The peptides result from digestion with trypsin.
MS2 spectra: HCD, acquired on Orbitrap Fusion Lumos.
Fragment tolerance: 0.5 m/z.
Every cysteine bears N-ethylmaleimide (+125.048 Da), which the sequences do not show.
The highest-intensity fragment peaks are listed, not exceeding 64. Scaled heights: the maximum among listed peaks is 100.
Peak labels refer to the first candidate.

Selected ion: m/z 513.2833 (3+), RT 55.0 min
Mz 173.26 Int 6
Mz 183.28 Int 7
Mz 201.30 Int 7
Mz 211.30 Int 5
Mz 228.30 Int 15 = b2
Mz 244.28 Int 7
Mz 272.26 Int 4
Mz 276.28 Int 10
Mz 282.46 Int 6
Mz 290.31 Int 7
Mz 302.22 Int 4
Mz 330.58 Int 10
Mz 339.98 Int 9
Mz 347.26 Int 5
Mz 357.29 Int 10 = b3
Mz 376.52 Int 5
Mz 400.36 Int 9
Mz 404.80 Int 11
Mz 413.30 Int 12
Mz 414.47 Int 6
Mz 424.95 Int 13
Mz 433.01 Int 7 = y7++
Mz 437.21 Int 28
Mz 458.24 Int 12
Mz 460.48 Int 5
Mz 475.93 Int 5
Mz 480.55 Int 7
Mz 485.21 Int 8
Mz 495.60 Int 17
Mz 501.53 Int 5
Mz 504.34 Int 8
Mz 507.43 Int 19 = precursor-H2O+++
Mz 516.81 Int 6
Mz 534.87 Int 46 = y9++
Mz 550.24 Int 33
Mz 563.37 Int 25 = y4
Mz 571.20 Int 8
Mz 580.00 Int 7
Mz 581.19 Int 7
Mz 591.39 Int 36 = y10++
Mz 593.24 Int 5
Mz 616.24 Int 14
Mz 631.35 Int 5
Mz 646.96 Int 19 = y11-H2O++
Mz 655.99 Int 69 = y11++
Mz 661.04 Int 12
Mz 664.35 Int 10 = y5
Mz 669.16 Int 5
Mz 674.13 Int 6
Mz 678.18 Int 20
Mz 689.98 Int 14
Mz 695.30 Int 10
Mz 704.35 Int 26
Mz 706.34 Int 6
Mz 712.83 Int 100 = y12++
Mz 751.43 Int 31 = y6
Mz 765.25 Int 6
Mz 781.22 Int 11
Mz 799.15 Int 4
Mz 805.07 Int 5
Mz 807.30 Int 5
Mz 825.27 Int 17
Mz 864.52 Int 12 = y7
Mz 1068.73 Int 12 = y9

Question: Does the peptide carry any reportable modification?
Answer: The answer is no.

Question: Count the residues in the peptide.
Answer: 13 residues long.

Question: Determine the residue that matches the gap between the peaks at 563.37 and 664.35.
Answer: A gap of 100.98 fits threonine (T), residue mass 101.05.

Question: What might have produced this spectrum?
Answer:
#1 INELGFISTPYRK: very strong

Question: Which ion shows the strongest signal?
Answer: m/z 712.83: y12++, the last 12 residues (NELGFISTPYRK), charge 2+.

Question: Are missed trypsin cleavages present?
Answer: Uncut after R12; total 1.

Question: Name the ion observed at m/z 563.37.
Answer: It is y4 at m/z 563.37: the last 4 residues (PYRK), charge 1+.

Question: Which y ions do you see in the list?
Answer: y4, y5, y6, y7, y9, y10, y11 and y12.